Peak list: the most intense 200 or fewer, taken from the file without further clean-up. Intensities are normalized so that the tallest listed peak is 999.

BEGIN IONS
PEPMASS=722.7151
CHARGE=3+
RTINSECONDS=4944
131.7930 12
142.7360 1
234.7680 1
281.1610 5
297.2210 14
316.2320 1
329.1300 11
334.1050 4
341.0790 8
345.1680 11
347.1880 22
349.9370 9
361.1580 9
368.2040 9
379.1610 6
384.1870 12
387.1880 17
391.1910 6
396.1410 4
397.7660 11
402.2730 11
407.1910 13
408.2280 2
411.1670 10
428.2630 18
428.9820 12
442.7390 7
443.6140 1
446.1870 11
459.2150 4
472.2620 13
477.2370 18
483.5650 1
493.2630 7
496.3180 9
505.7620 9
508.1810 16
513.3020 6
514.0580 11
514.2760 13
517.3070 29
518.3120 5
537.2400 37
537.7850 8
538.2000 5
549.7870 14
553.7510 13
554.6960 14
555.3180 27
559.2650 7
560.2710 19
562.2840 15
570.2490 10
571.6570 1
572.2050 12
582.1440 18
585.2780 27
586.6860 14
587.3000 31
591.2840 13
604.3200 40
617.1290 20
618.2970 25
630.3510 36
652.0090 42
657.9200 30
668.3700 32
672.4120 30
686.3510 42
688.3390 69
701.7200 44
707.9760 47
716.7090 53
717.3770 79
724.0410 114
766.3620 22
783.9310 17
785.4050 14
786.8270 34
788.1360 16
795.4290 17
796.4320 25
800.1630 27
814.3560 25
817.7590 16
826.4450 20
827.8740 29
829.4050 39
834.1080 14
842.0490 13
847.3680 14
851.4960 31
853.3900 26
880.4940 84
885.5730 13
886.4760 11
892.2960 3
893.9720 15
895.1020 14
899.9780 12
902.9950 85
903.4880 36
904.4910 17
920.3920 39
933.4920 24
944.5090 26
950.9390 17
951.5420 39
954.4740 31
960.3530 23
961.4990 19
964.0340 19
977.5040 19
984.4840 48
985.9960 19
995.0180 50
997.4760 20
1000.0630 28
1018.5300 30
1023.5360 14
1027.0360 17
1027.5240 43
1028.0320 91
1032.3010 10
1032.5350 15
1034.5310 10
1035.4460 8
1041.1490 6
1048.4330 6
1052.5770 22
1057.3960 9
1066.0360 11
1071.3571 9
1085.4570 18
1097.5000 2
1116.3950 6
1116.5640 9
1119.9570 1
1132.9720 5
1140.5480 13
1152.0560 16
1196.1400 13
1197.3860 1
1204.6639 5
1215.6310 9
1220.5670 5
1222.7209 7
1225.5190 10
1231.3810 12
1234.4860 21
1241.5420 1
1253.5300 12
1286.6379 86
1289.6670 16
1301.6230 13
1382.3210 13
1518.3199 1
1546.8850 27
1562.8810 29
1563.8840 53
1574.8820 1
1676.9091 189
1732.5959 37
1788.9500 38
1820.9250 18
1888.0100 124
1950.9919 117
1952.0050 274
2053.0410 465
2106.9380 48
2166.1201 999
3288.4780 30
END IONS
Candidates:
1. ITM(ox)QNLNDRLASYLDKVR	possible, 50%
2. LTM(ox)QNLNDRLASYLDKVR	possible, 50%
Precursor neutral mass: 2165.123 Da
Interpreted peaks (best match): 2053.0410 y17; 1952.0050 y16; 1676.9091 y14; 1888.0100 y16-CH4SO; 1286.6379 b11; 902.9950 y15²⁺; 880.4940 y7; 1563.8840 y13+i; 716.7090 prec-H2O³⁺; 951.5420 y8; 668.3700 y11²⁺; 1018.5300 y17-NH3²⁺; 517.3070 y4; 1562.8810 y13; 428.2630 int RLAS; 1027.0360 y17²⁺; 893.9720 y15-H2O²⁺; 1215.6310 b10; 518.3120 y4+i

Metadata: Taxonomy: Homo sapiens. Recorded for this sample: material: esophageal biopsy. The digestion used trypsin. Source instrument: timsTOF Pro 2.